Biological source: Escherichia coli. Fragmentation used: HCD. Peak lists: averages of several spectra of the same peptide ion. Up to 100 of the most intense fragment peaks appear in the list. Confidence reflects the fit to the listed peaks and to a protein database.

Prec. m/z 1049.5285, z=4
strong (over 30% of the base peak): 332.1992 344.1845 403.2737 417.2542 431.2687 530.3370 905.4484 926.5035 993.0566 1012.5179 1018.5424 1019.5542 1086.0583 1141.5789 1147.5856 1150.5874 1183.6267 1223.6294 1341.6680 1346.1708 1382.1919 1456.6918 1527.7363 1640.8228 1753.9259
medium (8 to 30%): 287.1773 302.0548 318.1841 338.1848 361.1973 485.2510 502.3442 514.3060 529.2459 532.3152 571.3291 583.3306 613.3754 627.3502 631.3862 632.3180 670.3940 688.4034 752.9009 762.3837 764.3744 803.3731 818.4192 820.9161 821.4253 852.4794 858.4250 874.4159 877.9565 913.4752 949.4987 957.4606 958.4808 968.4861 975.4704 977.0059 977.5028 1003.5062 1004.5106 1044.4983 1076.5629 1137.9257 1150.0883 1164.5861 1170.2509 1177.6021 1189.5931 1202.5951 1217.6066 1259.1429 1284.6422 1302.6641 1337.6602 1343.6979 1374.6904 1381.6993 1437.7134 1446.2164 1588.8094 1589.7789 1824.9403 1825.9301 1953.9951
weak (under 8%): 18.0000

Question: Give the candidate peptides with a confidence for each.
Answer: FAIVVTGPAYGTQQASSAFQFAQALIADGHELSSVFFYR [firm, 99%]

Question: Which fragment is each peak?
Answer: 332.1992: b3; 338.1848: y2; 403.2737: a4; 431.2687: b4; 485.2510: y3; 502.3442: a5; 530.3370: b5; 613.3754: b6-H2O; 631.3862: b6; 632.3180: y4; 670.3940: b7-H2O; 688.4034: b7; 764.3744: y13++; 818.4192: y6; 820.9161: y14++; 821.4253: y14++ 13C; 905.4484: y7; 968.4861: y17-NH3++; 977.0059: y17++; 977.5028: y17++ 13C; 1003.5062: y18-H2O++; 1012.5179: y18++; 1018.5424: y8; 1019.5542: b10; 1086.0583: y19++; 1141.5789: y20-NH3++; 1147.5856: y9; 1150.0883: y20++; 1150.5874: y20++ 13C; 1223.6294: y21++; 1259.1429: y22++; 1284.6422: y10; 1302.6641: y23++; 1337.6602: y24-NH3++; 1341.6680: y11; 1346.1708: y24++; 1381.6993: y25++; 1382.1919: y25++ 13C; 1456.6918: y12; 1527.7363: y13; 1588.8094: y29++; 1640.8228: y14; 1753.9259: y15; 1824.9403: y16; 1825.9301: y16 13C

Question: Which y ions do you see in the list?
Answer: y2, y3, y4, y6, y7, y8, y9, y10, y11, y12, y13, y14, y15, y16, y17, y18, y19, y20, y21, y22, y23, y24, y25 and y29.

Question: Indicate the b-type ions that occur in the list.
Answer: b3, b4, b5, b6, b7 and b10.

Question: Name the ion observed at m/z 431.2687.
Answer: m/z 431.2687 is labelled b4, which refers to the first 4 residues (FAIV), charge 1+.

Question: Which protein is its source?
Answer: Sulfurtransferase TusD (tusD, P45532), residues 3 to 41.